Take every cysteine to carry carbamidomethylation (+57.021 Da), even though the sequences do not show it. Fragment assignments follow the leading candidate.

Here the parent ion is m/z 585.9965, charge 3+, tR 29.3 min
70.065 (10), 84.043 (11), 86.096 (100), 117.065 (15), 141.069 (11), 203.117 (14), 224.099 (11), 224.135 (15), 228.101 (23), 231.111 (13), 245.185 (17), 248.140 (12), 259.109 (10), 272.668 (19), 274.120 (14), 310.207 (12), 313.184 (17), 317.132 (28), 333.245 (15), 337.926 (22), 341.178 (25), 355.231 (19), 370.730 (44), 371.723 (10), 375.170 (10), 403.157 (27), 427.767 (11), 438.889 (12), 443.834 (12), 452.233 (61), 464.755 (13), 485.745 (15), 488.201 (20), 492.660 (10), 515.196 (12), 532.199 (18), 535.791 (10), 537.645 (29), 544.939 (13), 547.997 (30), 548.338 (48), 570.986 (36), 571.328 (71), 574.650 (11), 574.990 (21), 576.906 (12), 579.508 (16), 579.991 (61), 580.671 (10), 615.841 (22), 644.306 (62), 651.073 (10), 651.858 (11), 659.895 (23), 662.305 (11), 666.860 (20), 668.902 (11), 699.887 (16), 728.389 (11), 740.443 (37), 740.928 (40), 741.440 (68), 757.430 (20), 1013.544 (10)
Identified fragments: 272.668 (y4++), 740.443 (y6 +PV), 370.730 (y6++), 668.902 (y11++), 740.928 (y13++ +GS), 662.305 (b6), 659.895 (y11-H2O++), 259.109 (b2-NH3), 403.157 (b4-NH3), 532.199 (b5-NH3), 644.306 (b6-H2O), 666.860 (b12-NH3++), 248.140 (a2), 579.991 (precursor-H2O+++), 355.231 (int. LLQ), 70.065 (immonium P), 84.043 (immonium E-H2O), 86.096 (immonium L/I)
Plausible peptides:
1) QFGSELLQLPVHLFK - 0.30
Measured neutral mass: 1754.968 Da

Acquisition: Protease: trypsin. Ion dissociation was performed by CID.